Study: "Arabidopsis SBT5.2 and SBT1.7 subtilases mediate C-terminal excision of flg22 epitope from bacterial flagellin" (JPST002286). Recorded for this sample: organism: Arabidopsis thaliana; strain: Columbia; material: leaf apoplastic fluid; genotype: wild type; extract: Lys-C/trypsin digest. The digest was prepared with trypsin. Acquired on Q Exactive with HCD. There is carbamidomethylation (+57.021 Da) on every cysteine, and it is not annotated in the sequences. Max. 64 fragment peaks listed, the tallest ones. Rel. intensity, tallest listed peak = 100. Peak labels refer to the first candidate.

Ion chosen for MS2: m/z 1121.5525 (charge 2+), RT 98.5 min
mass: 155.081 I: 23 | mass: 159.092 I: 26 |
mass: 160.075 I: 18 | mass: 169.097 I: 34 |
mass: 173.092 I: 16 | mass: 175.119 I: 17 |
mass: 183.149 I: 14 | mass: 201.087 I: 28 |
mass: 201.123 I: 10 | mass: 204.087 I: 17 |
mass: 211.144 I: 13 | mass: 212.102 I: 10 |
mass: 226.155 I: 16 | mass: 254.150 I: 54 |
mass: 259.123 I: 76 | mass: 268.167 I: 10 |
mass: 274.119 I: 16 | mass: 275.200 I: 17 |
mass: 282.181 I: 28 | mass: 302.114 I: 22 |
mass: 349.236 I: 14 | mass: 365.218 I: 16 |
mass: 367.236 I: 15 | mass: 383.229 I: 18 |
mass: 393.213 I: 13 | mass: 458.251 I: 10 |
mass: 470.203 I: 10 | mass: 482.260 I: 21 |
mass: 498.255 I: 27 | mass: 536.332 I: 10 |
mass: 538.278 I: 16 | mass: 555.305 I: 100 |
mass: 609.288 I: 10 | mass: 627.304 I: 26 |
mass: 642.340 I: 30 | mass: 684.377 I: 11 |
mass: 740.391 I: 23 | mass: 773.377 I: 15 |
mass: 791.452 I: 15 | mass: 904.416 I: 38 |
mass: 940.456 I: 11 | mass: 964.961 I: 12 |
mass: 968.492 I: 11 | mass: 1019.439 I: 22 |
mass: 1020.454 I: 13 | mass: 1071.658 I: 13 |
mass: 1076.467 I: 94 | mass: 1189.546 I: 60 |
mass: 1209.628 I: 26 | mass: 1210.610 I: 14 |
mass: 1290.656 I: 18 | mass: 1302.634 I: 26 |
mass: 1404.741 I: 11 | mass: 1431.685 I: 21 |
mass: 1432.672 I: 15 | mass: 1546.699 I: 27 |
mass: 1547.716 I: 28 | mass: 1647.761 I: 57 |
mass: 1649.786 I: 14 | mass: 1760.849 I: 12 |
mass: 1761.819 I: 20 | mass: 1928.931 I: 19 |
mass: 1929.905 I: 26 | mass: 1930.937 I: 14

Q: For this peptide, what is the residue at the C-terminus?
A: Residue: arginine (R).

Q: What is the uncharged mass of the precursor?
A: M = (m/z − 1.00728) × 2 = 2241.090 Da.

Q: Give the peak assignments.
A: 175.119 [y1 +R] | 458.251 [y3 +PW] | 555.305 [y4 +P] | 642.340 [y5 +S] | 773.377 [y6 +M] | 904.416 [y7 +M] | 1019.439 [y8 +D] | 1076.467 [y9 +G] | 1189.546 [y10 +I] | 1302.634 [y11 +L] | 1431.685 [y12 +E] | 1546.699 [y13 +D] | 1647.761 [y14 +T] | 1760.849 [y15 +L] | 1928.931 [y17 +PA] | 964.961 [y17++] | 201.087 [b2 +EA] | 482.260 [b5 +LPA] | 940.456 [b9] | 538.278 [y4-NH3] | 393.213 [b4-H2O] | 173.092 [a2] | 169.097 [internal-PA] | 183.149 [internal-LP-CO] | 211.144 [internal-LP] | 282.181 [internal-ALP] | 383.229 [internal-PALT] | 498.255 [internal-PALTD] | 159.092 [imm(W)] | 1547.716 [y13 13C]

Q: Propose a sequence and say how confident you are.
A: EALPALTDELIGDMMSPPWR, high, 99%

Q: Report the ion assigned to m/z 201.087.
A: The annotation at m/z 201.087 is b2, which stands for the first 2 residues (EA), charge 1+.

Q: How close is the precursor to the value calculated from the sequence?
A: Theory gives m/z 1121.5478; the error is then +4.2 ppm.